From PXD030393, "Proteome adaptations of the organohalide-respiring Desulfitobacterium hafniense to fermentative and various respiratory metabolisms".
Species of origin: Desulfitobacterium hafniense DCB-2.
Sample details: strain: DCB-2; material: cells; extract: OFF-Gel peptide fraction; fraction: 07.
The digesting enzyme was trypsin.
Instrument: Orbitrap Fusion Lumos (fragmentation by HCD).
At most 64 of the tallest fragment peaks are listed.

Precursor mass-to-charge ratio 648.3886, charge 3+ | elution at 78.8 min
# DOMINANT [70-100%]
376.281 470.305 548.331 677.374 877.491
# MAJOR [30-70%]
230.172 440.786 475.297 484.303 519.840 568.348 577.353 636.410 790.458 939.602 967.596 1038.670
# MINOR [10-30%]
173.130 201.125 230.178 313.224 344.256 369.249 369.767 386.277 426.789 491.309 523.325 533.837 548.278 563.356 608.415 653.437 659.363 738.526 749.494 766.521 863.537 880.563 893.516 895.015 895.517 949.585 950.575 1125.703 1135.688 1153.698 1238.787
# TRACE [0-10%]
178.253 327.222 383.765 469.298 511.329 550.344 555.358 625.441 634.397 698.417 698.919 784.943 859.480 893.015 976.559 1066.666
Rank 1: [TMT6plex]-RPGLINSVSLEGDK[TMT6plex] - 99%
Modifications: a TMT 6/10/11-plex tag on the N-terminus and a TMT 6/10/11-plex tag on K14; Chemical formula: C79[13C]8H149N21[15N]2O26; Calculated mass: 1942.1253 Da; Mass error: +9.6 ppm; Bond coverage: 11 of 13; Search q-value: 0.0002; Order not shown by the fragments: P2-L4
Marked peaks: 173.130 (internal SL-CO), 201.125 (internal SL), 230.172 (tag ion), 327.222 (b4²⁺), 376.281 (y1), 383.765 (b5²⁺), 386.277 (b1), 440.786 (b6²⁺), 475.297 (b7-H2O²⁺), 484.303 (b7²⁺), 491.309 (y2), 523.325 (b3-NH3), 533.837 (b8²⁺), 548.331 (y3), 568.348 (b9-H2O²⁺), 577.353 (b9²⁺), 625.441 (a4), 636.410 (b4-NH3), 653.437 (b4), 659.363 (y4-H2O), 677.374 (y4), 698.417 (b11²⁺), 698.919 (b11²⁺ 13C), 738.526 (a5), 749.494 (b5-NH3), 766.521 (b5), 790.458 (y5), 859.480 (y6-H2O), 863.537 (b6-NH3), 877.491 (y6), 880.563 (b6), 939.602 (a7), 949.585 (b7-H2O), 950.575 (b7-NH3), 967.596 (b7), 976.559 (y7), 1038.670 (a8), 1066.666 (b8), 1125.703 (a9), 1135.688 (b9-H2O), 1153.698 (b9)